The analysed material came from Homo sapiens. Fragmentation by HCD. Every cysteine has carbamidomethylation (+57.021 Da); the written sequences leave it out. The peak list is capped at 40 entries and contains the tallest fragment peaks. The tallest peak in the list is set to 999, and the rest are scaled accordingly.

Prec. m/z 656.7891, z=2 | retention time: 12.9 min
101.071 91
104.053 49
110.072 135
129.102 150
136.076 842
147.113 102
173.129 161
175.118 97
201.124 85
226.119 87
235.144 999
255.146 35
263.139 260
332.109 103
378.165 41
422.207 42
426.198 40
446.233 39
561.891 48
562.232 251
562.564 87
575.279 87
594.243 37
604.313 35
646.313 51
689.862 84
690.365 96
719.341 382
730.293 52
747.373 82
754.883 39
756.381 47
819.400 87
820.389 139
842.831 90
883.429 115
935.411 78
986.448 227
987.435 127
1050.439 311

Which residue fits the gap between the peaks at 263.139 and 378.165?
Here the gap is 115.026, a match for aspartate (D) with its residue mass of 115.027.

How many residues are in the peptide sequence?
11 residues.

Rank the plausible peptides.
YVDDTPAEQM[Oxidation]K (high, 99%)

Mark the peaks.
101.071  Imm-Q
104.053  Imm-M
129.102  y1-H2O
136.076  Imm-Y
147.113  y1
235.144  a2
263.139  b2
332.109  internal-DDT
378.165  b3
422.207  y3
426.198  internal-PAEQ
594.243  b5
719.341  y6
820.389  y7
935.411  y8
986.448  y9-CH4SO
1050.439  y9

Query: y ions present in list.
y1, y3, y6, y7, y8 and y9.

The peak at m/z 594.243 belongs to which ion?
The identity of the m/z 594.243 peak is b5: the first 5 residues (YVDDT), charge 1+.

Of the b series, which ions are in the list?
b2, b3 and b5.